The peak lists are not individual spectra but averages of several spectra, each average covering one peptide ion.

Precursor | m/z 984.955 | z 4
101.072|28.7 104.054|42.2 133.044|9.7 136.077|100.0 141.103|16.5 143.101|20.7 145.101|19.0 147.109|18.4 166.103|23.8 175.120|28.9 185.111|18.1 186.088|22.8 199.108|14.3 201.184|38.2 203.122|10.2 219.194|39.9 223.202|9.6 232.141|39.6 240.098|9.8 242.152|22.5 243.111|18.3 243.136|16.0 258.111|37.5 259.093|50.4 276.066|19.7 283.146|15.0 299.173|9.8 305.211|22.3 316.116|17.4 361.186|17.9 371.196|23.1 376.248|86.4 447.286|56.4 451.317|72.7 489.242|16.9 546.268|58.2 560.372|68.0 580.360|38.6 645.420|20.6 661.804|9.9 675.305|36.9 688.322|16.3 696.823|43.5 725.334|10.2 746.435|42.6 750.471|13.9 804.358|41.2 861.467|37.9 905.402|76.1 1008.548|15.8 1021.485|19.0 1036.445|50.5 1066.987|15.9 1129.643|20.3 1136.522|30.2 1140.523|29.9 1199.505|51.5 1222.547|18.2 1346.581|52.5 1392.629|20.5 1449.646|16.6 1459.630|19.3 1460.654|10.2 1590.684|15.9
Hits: {"(itraq8)-AALN(deam)ADC(cam)DGQAGLQELAGNATMLFYMTEEGQEGR": "firm"}
Elemental formula: C157[13C]7H258N45[15N]O60S3; Matched intensity: 70%; Cleavages seen: 22 of 33; Residues whose order the peaks leave open: N4-A5, G9-A11, L13-T21
Identified fragments: immonium Q = 101.072 | immonium M = 104.054 | immonium C(cam) = 133.044 | immonium Y = 136.077 | y1 = 175.120 | internal GQ = 186.088 | y2 = 232.141 | internal QE-18 = 240.098 | internal LQ = 242.152 | internal AGN = 243.111 | internal EL = 243.136 | internal QE = 258.111 | internal EE = 259.093 | internal DC(cam) = 276.066 | internal GLQ = 299.173 | intact tag = 305.211 | internal EEG = 316.116 | y3 = 361.186 | internal LQE = 371.196 | b1 = 376.248 | b2 = 447.286 | y4 = 489.242 | y5 = 546.268 | b3 = 560.372 | y6 = 675.305 | b5 = 746.435 | y7 = 804.358 | b6 = 861.467 | y8 = 905.402 | b7 = 1021.485 | y9 = 1036.445 | b8 = 1136.522 | y10 = 1199.505 | y11 = 1346.581 | b11 = 1392.629 | b12 = 1449.646 | y12 = 1459.630 | y12 M+1 = 1460.654 | y13 = 1590.684

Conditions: The origin of the sample is Escherichia coli. The method of fragmentation was HCD.